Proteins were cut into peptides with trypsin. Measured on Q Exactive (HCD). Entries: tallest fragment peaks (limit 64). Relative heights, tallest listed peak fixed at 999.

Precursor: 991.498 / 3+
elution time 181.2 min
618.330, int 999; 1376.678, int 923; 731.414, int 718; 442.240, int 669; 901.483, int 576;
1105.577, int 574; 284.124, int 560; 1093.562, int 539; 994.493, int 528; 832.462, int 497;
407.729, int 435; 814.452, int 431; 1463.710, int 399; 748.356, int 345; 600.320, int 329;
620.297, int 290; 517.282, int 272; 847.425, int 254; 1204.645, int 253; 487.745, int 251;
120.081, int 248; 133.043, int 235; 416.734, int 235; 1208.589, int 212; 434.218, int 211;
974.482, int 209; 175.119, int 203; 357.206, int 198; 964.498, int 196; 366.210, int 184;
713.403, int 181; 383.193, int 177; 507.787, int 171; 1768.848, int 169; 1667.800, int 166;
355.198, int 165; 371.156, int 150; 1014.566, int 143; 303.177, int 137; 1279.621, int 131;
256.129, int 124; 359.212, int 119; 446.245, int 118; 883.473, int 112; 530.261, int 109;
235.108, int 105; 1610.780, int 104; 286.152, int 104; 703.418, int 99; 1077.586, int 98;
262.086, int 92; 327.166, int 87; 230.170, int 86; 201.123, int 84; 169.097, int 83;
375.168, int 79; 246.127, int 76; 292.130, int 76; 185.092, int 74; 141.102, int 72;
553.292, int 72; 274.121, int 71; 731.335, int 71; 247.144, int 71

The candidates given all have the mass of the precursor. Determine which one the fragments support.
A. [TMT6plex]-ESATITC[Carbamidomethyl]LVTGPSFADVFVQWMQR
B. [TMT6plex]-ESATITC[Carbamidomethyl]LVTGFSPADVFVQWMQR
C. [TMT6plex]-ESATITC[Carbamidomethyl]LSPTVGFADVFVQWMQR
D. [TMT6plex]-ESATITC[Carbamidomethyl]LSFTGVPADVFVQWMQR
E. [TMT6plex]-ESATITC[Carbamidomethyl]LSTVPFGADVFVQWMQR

[TMT6plex]-ESATITC[Carbamidomethyl]LVTGFSPADVFVQWMQR, listed as B.

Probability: 99%
Peak assignments: 618.330 [b4], 1376.678 [y11], 731.414 [b5], 1105.577 [b8], 284.124 [PAD internal], 1093.562 [y8], 994.493 [y7], 832.462 [b6], 814.452 [b6-H2O], 1463.710 [y12], 748.356 [y5], 600.320 [b4-H2O], 620.297 [y4], 517.282 [b3], 847.425 [y6], 1204.645 [b9], 120.081 [imm F], 133.043 [imm C(cam)], 1208.589 [y9], 434.218 [y3], 974.482 [b7-H2O], 175.119 [y1], 713.403 [b5-H2O], 383.193 [PADV internal], 1768.848 [y15], 1667.800 [y14], 371.156 [SPAD internal], 303.177 [y2], 1279.621 [y10], 256.129 [SPA internal], 359.212 [b1], 446.245 [b2], 530.261 [PADVF internal], 235.108 [FS internal], 1610.780 [y13], 286.152 [y2-NH3], 703.418 [a5], 1077.586 [a8], 262.086 [TC[Carbamidomethyl] internal], 230.170 [whole tag], 201.123 [VT internal], 169.097 [PA internal], 375.168 [ITC[Carbamidomethyl] internal], 246.127 [C[Carbamidomethyl]L-CO internal], 292.130 [GFS internal], 185.092 [SP internal], 141.102 [PA-CO internal], 274.121 [C[Carbamidomethyl]L internal], 731.335 [y5-NH3], 247.144 [VF internal]